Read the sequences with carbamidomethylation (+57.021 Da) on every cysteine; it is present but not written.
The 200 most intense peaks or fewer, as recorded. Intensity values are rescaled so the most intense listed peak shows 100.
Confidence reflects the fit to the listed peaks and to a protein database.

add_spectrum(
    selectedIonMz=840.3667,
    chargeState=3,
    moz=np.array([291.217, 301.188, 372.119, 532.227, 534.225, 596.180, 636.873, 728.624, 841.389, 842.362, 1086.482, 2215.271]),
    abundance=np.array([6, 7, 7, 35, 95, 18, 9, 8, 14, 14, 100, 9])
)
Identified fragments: y6 = 842.36, y8 +PF = 1086.48
Peptide: FFTTCGLQEGYEPFCVNMYR
P(correct): 60%
Next best: none in contention
Measured neutral mass: 2518.078 Da

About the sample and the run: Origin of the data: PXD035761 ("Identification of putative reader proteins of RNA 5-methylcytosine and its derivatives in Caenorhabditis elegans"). The sample analysed here came from Caenorhabditis elegans. Whole-worm lysate pulldown with biotinylated modified RNA baits; TCEP reduction, iodoacetamide alkylation, Lys-C/trypsin digestion, C18 desalting; nano RP-LC (50 cm EASY-Spray C18, 4 h gradient) on Q Exactive, DDA top-15 HCD; MaxQuant, iBAQ. The sample was digested using trypsin. Note that the instrument was Q Exactive. The software merged each recognised isotope cluster into one peak at charge 1.